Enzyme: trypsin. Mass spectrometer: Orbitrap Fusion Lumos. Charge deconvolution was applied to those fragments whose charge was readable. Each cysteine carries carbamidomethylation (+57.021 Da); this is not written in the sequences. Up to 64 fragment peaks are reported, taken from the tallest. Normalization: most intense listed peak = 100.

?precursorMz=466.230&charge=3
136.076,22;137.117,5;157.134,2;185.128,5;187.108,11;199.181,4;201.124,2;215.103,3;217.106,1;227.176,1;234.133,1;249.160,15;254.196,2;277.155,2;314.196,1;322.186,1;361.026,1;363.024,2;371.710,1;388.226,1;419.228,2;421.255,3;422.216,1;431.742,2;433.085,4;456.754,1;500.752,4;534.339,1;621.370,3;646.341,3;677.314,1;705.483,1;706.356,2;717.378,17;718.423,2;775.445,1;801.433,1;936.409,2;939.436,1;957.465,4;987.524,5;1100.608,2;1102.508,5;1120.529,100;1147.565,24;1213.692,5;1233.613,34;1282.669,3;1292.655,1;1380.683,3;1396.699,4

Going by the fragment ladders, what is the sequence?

The precursor ion (m/z 466.230, charge 3+) has a neutral mass of 1395.668 Da.

y series, read from the C-terminus, beginning at water plus a proton (19.018):
y1 185.128: +166.110 = R(+10.01)
y3 419.228: +234.100 = a gap that may be A + Y, or F + S, or H + P (this step gives no order)
y5 677.314: +258.086 = possibly E + E
y(n) 957.465: +280.151 = unidentified residues
y(n) 1120.529: +163.064 = Y
y(n) 1233.613: +113.084 = L/I
Gap from the last y ion to MH+: 163.06 = Y

From these steps alone: YLY{280.151}{258.086}{234.100}R(+10). Read L as L or I.

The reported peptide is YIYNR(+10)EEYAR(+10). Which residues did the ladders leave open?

The gap of 280.151 is NR(+10), calculated 280.152.
The gap of 258.086 is EE, calculated 258.085.
The gap of 234.100 is YA, calculated 234.100.
Calculated mass 1395.669 Da; observed 1395.668 Da.

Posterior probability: 0.99
Peak annotations: {"y8": 1120.529, "y9": 1233.613, "immonium Y": 136.076, "a2": 249.160, "y1": 185.128, "y7": 957.465, "y3": 419.228, "b2": 277.155, "y6^2+": 422.216, "y5": 677.314}